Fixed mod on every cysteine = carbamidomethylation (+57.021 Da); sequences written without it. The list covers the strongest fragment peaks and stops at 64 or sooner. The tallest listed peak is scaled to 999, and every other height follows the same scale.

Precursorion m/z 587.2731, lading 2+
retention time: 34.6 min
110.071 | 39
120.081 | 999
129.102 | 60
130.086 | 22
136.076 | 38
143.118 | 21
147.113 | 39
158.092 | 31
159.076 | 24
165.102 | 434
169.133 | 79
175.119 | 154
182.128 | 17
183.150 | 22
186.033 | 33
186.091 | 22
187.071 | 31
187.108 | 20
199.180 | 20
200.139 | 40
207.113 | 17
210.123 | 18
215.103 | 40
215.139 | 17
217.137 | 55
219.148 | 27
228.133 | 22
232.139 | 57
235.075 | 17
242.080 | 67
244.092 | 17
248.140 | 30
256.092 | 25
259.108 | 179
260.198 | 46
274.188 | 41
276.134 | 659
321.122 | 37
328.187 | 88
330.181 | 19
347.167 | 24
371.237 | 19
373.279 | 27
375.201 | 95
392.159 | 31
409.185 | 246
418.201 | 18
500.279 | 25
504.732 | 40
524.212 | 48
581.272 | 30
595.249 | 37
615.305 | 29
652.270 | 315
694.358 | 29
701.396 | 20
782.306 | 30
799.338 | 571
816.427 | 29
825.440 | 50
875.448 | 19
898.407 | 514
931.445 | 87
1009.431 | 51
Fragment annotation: Imm-F at 120.081, y1-NH3 at 158.092, AD-CO internal at 159.076, y1 at 175.119, AD internal at 187.071, QV-CO internal at 200.139, QV internal at 228.133, AM(+31.99) internal at 235.075, GAD internal at 244.092, a2 at 248.140, b2-NH3 at 259.108, b2 at 276.134, y2-NH3 at 321.122, b3 at 375.201, y3-NH3 at 392.159, y3 at 409.185, y9-H2O^2+ at 504.732, y4 at 524.212, y5 at 595.249, y6 at 652.270, y7-NH3 at 782.306, y7 at 799.338, y8 at 898.407, y9-NH3 at 1009.431
Rank 1: FQVFGADAM(+31.99)R (90%)
Molecular formula: C51H76N14O16S; Theoretical neutral mass: 1172.5284 Da; Precursor mass error: +2.7 ppm; Matched intensity: 70%; Backbone bonds with an ion: 7 of 9; Order not shown by the fragments: F1-Q2, A8-M9

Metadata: Cleaved with trypsin. MS instrument: Q Exactive | fragmentation: HCD.